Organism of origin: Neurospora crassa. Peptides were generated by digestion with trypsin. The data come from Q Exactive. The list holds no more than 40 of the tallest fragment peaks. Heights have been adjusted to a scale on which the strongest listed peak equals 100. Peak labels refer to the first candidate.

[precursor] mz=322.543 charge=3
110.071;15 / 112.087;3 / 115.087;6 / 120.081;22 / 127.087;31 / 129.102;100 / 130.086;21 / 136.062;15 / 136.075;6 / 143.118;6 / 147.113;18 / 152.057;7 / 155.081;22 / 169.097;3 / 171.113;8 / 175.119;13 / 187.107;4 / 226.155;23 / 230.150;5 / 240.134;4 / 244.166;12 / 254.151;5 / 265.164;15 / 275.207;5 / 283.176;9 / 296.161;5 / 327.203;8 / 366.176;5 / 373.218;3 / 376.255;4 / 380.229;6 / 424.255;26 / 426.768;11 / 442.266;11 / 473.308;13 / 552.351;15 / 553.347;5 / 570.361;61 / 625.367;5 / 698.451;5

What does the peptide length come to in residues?
Number of residues: 9.

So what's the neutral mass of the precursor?
964.607 Da, calculated as (m/z − 1.00728) × 3.

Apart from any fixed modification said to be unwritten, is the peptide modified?
No, none.

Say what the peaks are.
147.11 y1 | 275.21 y2 | 376.26 y3 | 473.31 y4 | 570.36 y5 | 698.45 y6 | 426.77 y8++ | 171.11 b2 | 129.10 y1-H2O | 130.09 y1-NH3 | 552.35 y5-H2O | 143.12 a2 | 283.18 int. GPK | 296.16 int. PPT | 327.20 int. PTK | 380.23 int. GPKP | 424.26 int. KPPT

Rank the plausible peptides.
IGPKPPTKK (99%)

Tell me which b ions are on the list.
b2.

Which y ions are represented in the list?
y1, y2, y3, y4, y5, y6 and y8.